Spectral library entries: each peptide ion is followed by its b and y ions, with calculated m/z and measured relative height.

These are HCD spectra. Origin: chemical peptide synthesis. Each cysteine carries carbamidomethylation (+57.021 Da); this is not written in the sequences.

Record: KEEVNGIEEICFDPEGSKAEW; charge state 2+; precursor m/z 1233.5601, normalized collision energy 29
205.097 2 y1
258.145 4 b2
387.187 6 b3
486.256 11 b4
533.272 11 y4
583.262 5 y10²⁺
600.299 7 b5
620.304 5 y5
657.320 2 b6
663.277 1 y11²⁺
677.325 16 y6
770.404 17 b7
806.368 1 y7
899.447 12 b8
903.421 100 y8
1018.448 10 y9
1028.490 13 b9
1031.475 3 b18²⁺
1066.994 22 b19²⁺
1131.515 42 b20²⁺
1141.573 20 b10
1165.516 5 y10
1169.513 2 y20²⁺
1301.604 4 b11
1325.547 11 y11
1438.631 4 y12
1448.673 3 b12
1563.700 10 b13

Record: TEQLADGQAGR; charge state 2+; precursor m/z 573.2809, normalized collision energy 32
175.119 4 y1
231.098 48 b2
232.140 11 y2
244.632 1 y5²⁺
302.146 1 y6²⁺
303.178 15 y3
337.664 2 y7²⁺
359.156 56 b3
394.206 1 y8²⁺
431.236 5 y4
458.236 3 y9²⁺
472.240 10 b4
488.258 69 y5
522.757 1 y10²⁺
543.277 2 b5
603.284 55 y6
658.304 1 b6
674.322 100 y7
787.406 54 y8
843.384 1 b8
915.464 28 y9
1044.507 1 y10

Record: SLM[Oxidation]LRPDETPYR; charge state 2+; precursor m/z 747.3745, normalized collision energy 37
175.119 73 y1
201.123 32 b2
348.159 7 b3
435.235 20 y3
439.206 3 y7²⁺
517.257 5 y8²⁺
536.283 40 y4
573.799 19 y9²⁺
647.316 11 y10²⁺
665.325 87 y5
780.352 6 y6
829.424 10 b7
877.405 100 y7
958.466 5 b8
1059.514 8 b9

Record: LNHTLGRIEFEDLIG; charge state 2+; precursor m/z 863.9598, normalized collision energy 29
189.123 8 y2
365.193 6 b3
466.241 4 b4
591.325 3 b10²⁺
713.360 100 b12²⁺
769.902 49 b13²⁺
826.444 7 b14²⁺
1034.574 6 b9
1261.679 6 y11
1362.726 5 y12
1425.712 12 b12
1538.796 10 b13

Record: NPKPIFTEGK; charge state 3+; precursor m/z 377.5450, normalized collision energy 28
147.113 8 y1
204.134 63 y2
212.103 2 b2
217.616 8 y4²⁺
291.150 11 y5²⁺
333.177 24 y3
340.198 8 b3
396.219 8 y7²⁺
434.225 100 y4
437.251 5 b4
460.266 5 y8²⁺
508.792 6 y9²⁺
550.335 37 b5
581.293 46 y5
694.377 3 y6
697.403 5 b6
791.430 38 y7
798.451 1 b7

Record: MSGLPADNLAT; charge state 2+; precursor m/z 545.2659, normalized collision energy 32
120.066 72 y1
191.103 32 y2
219.080 44 b2
276.101 100 b3
389.185 32 b4
486.238 5 b5
557.275 8 b6
672.302 15 b7
701.346 20 y7
786.345 74 b8
899.429 19 b9
970.466 5 b10

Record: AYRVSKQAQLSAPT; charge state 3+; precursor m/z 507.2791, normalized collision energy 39
120.066 1 y1
217.118 100 y2
235.108 5 b2
288.155 2 y3
289.158 1 b5²⁺
353.206 2 b6²⁺
375.187 1 y4
391.209 21 b3
417.235 14 b7²⁺
452.754 16 b8²⁺
472.264 1 y9²⁺
488.271 6 y5
490.277 10 b4
516.783 7 b9²⁺
565.314 1 y11²⁺
573.325 3 b10²⁺
577.309 18 b5
616.841 2 b11²⁺
643.365 2 y12²⁺
652.359 2 b12²⁺
705.404 15 b6
833.463 6 b7
904.500 6 b8
1032.558 3 b9
1145.643 1 b10

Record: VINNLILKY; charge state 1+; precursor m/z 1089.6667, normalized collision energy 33
213.160 14 b2
310.176 16 y2
327.203 19 b3
423.260 16 y3
441.246 67 b4
536.344 11 y4
554.330 100 b5
649.428 5 y5
667.414 18 b6

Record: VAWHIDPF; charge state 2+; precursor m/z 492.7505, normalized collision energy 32
166.086 10 y1
171.113 19 b2
263.139 100 y2
304.171 1 b5²⁺
357.192 1 b3
361.685 11 b6²⁺
378.166 6 y3
410.211 1 b7²⁺
443.216 1 y7²⁺
494.251 25 b4
607.335 10 b5
628.309 8 y5
722.362 67 b6
814.388 12 y6
819.415 5 b7
885.425 10 y7